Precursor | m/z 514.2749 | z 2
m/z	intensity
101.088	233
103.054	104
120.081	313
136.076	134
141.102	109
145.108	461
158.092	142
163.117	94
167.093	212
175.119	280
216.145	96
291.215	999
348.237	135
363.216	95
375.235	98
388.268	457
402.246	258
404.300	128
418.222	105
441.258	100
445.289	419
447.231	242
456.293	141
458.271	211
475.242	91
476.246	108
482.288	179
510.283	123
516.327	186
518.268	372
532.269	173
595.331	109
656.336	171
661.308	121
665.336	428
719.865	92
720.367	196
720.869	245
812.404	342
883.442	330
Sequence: [+144.1021]-AFFAGSQR
Match confidence: very high, 99%
Precursor error: -1.6 ppm
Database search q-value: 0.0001
Protein: Neutral alpha-glucosidase AB (GANAB, Q14697)
Protein positions: 603-610
Protein's organism: Homo sapiens
Measured neutral mass: 1026.535 Da
Stretches of unproven order: G5-Q7
Labelled peaks: y1 175.12, y4 447.23, y5 518.27, y6 665.34, y7 812.40, b1 216.15, b2 363.22, b3 510.28, y1-NH3 158.09, a3 482.29, immonium F 120.08, cleaved tag 145.11

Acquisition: The biological source of the sample is Homo sapiens. Cleaved with trypsin. Instrument and fragmentation method: LTQ Orbitrap, HCD.